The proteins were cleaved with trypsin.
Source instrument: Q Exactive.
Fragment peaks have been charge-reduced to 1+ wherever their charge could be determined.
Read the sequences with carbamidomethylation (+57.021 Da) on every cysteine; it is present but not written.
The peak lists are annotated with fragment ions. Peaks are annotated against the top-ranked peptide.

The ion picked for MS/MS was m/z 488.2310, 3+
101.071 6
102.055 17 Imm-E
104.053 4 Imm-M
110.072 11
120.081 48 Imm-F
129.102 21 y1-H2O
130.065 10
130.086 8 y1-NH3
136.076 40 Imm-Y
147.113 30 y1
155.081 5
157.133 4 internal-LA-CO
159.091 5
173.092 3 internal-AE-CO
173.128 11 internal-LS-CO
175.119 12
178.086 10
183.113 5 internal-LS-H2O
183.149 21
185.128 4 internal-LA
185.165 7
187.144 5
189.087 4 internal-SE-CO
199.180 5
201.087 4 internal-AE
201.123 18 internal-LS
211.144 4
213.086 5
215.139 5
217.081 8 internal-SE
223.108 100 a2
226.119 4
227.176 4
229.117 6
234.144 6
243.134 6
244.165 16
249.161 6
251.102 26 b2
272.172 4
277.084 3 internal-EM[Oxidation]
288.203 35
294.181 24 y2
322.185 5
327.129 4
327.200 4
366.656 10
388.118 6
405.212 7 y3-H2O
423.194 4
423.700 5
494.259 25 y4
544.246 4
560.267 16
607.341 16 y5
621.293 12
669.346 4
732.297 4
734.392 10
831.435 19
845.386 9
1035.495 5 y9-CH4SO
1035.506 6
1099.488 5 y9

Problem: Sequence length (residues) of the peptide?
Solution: It has 12 residues.

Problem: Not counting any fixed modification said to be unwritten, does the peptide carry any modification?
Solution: Yes, modified as follows: oxidation on M7.

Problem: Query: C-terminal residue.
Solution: K, lysine.

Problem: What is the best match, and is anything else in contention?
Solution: SYLSEEM[Oxidation]LAEFK [almost certain]

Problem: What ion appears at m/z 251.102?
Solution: Assignment for m/z 251.102: b2, i.e. the first 2 residues (SY), charge 1+.

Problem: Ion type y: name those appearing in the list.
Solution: y1, y2, y4, y5 and y9.

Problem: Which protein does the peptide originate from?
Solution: Troponin C, skeletal muscle (tnnc2.2, Q9I8U8), residues 10 to 21.